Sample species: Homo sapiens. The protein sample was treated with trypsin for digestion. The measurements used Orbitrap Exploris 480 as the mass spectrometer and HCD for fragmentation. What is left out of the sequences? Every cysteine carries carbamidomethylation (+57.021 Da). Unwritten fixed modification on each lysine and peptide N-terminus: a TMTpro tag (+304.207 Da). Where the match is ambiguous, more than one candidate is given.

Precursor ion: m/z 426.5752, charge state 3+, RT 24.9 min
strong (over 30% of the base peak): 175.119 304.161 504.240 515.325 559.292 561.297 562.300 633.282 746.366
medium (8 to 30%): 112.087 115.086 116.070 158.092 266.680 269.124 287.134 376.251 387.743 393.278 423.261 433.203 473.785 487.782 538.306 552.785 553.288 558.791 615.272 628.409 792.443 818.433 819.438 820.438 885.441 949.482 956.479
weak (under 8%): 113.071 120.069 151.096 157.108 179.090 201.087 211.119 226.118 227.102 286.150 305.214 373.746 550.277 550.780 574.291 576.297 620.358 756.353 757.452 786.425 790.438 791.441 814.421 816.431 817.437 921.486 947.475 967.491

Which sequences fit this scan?
ARLEAEER - 0.99

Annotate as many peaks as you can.
y1 (175.119), y2 (304.161), y3 (433.203), y4 (504.240), y5 (633.282), y6 (746.366), b1 (376.251), b2++ (266.680), b4++ (387.743), b5++ (423.261), b6++ (487.782), y1-H2O (157.108), y1-NH3 (158.092), y2-H2O (286.150), y2-NH3 (287.134), y5-H2O (615.272), y7-NH3 (885.441), b2-NH3 (515.325), b3-NH3 (628.409), b4-NH3 (757.452), int EA (201.087), immonium R-NH3 (112.087), whole tag (305.214)

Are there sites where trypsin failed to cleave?
n = 1; after R2.

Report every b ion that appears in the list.
b1, b2, b4, b5 and b6.